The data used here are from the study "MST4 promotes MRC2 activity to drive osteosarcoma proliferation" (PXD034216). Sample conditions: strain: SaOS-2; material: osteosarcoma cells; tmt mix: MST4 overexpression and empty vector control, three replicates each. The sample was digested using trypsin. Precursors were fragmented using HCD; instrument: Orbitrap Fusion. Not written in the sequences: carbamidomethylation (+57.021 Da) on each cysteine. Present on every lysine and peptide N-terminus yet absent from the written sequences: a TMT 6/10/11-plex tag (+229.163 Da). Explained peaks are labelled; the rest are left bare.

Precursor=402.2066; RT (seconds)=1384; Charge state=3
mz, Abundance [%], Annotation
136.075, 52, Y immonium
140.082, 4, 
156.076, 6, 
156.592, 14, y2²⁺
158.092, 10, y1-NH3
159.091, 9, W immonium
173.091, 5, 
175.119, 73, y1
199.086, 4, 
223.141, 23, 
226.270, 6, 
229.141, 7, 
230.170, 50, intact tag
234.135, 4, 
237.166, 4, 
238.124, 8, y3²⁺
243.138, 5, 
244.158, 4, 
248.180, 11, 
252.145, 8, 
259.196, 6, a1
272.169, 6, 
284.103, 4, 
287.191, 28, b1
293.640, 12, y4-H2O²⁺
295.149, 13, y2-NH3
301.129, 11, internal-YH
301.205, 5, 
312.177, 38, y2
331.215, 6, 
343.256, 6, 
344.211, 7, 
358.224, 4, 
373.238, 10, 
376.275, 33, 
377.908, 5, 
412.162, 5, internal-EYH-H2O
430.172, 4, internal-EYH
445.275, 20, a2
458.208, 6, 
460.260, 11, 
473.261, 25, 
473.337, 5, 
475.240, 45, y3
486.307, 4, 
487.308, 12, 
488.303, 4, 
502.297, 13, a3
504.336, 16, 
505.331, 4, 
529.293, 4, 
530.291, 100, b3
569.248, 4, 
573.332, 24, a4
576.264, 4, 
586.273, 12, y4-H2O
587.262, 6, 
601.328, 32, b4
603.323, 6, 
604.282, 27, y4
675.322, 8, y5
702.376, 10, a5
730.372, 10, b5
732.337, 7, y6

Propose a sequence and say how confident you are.
GWGAEYHR (0.99)

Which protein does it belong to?
Mothers against decapentaplegic homolog 5 (SMAD5, Q99717), residues 419 to 426 (shared; other genes: 2).

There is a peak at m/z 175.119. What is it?
The ion y1 gives the peak at m/z 175.119; it corresponds to the last residue (R), charge 1+.

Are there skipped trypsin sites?
Missed sites: 0.

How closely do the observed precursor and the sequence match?
Against the calculated m/z of 402.2069, the error is -0.7 ppm.